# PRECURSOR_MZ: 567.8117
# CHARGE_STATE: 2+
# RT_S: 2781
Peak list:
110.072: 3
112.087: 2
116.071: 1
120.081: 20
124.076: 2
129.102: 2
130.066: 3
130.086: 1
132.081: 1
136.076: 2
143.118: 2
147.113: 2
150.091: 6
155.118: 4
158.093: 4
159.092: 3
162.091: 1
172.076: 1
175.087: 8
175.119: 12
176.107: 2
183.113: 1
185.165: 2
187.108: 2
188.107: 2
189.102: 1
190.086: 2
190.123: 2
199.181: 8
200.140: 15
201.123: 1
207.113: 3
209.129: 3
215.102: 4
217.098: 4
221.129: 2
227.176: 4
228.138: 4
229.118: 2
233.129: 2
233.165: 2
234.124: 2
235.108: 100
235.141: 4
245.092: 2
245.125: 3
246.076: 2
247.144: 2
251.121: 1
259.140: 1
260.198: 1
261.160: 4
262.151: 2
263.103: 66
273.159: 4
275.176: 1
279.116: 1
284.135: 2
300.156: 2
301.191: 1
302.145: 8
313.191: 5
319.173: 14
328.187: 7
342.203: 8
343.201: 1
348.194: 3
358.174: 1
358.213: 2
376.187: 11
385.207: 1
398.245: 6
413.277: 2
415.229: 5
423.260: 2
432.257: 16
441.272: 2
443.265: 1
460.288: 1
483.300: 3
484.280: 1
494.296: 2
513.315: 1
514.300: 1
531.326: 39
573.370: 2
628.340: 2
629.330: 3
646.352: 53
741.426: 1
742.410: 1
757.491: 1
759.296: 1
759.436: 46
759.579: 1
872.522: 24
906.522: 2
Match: DFLLDVIGSR
How sure: firm, 99%
Calculated mass: 1133.6081 Da
Matched intensity: 77%
Bond coverage: 8 of 9
Precursor neutral mass: 1133.609 Da
Stretches of unproven order: D1-F2
Interpreted peaks: 175.12 [y1] | 262.15 [y2] | 319.17 [y3] | 432.26 [y4] | 531.33 [y5] | 646.35 [y6] | 759.44 [y7] | 872.52 [y8] | 263.10 [b2] | 376.19 [b3] | 158.09 [y1-NH3] | 245.13 [y2-NH3] | 302.15 [y3-NH3] | 415.23 [y4-NH3] | 513.32 [y5-H2O] | 514.30 [y5-NH3] | 628.34 [y6-H2O] | 629.33 [y6-NH3] | 741.43 [y7-H2O] | 742.41 [y7-NH3] | 245.09 [b2-H2O] | 358.17 [b3-H2O] | 235.11 [a2] | 348.19 [a3] | 187.11 [internal DV-CO] | 199.18 [internal LL-CO] | 201.12 [internal LD-CO] | 215.10 [internal DV] | 227.18 [internal LL] | 229.12 [internal LD] | 233.17 [internal FL-CO] | 261.16 [internal FL] | 328.19 [internal LDV] | 342.20 [internal LLD] | 385.21 [internal DVIG] | 441.27 [internal LLDV] | 112.09 [immonium R-NH3] | 120.08 [immonium F]

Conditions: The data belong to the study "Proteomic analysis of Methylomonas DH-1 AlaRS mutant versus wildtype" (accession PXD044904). Sample: Methylomonas sp. Experimental condition: strain: DH-1; material: cells; medium: nitrate mineral salts medium with 20% methane. Digestion enzyme: trypsin. Which instrument and fragmentation? Q Exactive Plus and HCD.